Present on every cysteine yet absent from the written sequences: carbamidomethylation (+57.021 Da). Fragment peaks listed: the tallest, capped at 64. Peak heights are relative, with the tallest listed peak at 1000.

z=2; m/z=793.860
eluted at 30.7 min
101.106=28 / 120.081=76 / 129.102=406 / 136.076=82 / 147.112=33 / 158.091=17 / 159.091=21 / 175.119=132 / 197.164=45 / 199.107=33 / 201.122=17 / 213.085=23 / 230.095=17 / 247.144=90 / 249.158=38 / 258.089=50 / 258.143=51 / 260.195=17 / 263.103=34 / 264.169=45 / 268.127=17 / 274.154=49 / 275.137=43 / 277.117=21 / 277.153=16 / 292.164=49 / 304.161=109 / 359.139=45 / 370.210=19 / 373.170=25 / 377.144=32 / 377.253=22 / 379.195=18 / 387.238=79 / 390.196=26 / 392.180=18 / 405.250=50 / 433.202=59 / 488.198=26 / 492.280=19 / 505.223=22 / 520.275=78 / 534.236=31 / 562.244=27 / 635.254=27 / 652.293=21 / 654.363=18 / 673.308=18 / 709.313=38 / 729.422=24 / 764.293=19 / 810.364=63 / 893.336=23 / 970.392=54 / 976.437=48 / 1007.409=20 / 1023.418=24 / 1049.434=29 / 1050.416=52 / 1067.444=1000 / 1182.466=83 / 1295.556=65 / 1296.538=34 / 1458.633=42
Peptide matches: {"KYLDPCTFEEER": "very strong"}
Calculated monoisotopic mass: 1585.7083 Da
Cleavages seen: 11 of 11
Neutral mass: 1585.705 Da
Order not shown by the fragments: none
Peaks accounted for: 101.106 -> a1+, 120.081 -> F immonium, 136.076 -> Y immonium, 158.091 -> y1-NH3+, 175.119 -> y1+, 213.085 -> internal-DP, 230.095 -> internal-PC-CO, 249.158 -> internal-YL-CO, 258.089 -> internal-PC, 264.169 -> a2+, 274.154 -> b2-H2O+, 275.137 -> b2-NH3+, 277.117 -> internal-FE, 277.153 -> internal-YL, 292.164 -> b2+, 304.161 -> y2+, 359.139 -> internal-PCT, 377.253 -> a3+, 387.238 -> b3-H2O+, 392.180 -> internal-YLD, 405.250 -> b3+, 433.202 -> y3+, 492.280 -> a4+, 520.275 -> b4+, 562.244 -> y4+, 709.313 -> y5+, 764.293 -> internal-PCTFEE, 810.364 -> y6+, 970.392 -> y7+, 1049.434 -> y8-H2O+, 1050.416 -> y8-NH3+, 1067.444 -> y8+, 1182.466 -> y9+, 1295.556 -> y10+, 1458.633 -> y11+

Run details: Experimental condition: run type: standard. Fragmentation | HCD. The peptides are synthetic standards.